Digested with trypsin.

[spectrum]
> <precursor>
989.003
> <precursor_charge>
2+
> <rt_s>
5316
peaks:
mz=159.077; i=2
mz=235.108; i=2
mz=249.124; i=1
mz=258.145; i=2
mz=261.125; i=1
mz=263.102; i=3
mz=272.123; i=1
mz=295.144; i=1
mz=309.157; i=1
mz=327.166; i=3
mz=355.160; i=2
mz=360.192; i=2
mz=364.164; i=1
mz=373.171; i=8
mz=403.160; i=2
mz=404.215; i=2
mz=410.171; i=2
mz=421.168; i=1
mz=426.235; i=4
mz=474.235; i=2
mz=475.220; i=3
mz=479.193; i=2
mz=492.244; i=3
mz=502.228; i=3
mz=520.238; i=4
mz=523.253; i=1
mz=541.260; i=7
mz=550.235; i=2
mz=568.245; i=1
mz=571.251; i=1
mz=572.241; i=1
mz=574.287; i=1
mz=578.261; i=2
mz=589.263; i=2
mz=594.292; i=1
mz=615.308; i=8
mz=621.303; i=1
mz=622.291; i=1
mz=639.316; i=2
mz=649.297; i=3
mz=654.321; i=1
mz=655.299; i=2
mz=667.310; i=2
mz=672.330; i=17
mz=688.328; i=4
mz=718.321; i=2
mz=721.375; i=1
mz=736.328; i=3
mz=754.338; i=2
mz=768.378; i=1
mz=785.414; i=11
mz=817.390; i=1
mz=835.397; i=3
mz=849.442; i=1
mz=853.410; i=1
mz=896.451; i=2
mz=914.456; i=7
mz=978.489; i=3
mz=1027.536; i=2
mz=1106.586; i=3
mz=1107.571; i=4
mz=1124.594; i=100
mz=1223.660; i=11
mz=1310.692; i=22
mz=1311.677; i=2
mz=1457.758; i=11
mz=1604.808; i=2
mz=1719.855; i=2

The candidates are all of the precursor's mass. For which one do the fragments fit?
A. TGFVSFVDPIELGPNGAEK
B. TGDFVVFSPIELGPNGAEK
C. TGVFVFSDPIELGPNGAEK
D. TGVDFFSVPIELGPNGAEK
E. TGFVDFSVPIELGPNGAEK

D

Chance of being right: 99%
Annotation: y4 404.215 | y6 615.308 | y7 672.330 | y8 785.414 | y9 914.456 | y10 1027.536 | y11 1124.594 | y12 1223.660 | y13 1310.692 | y14 1457.758 | y16 1719.855 | b2 159.077 | b3 258.145 | b4 373.171 | b5 520.238 | b6 667.310 | b7 754.338 | b8 853.410 | y7-H2O 654.321 | y7-NH3 655.299 | y9-H2O 896.451 | y11-H2O 1106.586 | y11-NH3 1107.571 | b4-H2O 355.160 | b5-H2O 502.228 | b6-H2O 649.297 | b7-H2O 736.328 | b8-H2O 835.397 | a5 492.244 | a6 639.316 | int(FS) 235.108 | int(DF) 263.102 | int(GVD) 272.123 | int(FF) 295.144 | int(DFF) 410.171